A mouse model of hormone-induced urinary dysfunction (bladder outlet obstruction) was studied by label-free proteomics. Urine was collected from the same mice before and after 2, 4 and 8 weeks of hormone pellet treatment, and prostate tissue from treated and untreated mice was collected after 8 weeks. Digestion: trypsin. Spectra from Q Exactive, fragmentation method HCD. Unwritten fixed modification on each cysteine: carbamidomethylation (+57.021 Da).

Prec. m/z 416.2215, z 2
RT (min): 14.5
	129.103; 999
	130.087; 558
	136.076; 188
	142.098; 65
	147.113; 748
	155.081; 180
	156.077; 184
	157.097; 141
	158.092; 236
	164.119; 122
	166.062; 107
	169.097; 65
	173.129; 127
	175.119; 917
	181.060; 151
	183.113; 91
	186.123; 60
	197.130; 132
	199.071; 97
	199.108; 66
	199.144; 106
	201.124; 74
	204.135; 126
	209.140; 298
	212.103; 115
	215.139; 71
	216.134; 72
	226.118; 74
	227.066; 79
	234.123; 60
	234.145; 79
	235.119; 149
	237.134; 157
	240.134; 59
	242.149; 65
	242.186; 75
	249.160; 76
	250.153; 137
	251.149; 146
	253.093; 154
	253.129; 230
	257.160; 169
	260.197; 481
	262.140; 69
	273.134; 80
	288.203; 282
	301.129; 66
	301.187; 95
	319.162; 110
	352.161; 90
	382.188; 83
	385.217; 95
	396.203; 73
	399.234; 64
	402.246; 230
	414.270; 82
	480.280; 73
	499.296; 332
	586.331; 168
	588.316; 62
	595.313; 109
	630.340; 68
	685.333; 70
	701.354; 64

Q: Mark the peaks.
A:
147.113,y1
262.140,y2
319.162,y3
595.313,y5
237.134,b2
685.333,b6
129.103,y1-H2O
130.087,y1-NH3
382.188,b3-H2O
209.140,a2
136.076,imm(Y)

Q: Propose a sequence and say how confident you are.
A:
#1 HVYLGDK: 98%

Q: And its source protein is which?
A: Integrin alpha-5 (Itga5, P11688), residues 668 to 674.

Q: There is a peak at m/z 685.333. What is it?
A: At m/z 685.333: b6, corresponding to the first 6 residues (HVYLGD), charge 1+.

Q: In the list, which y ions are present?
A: y1, y2, y3 and y5.

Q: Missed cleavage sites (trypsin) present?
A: There are none.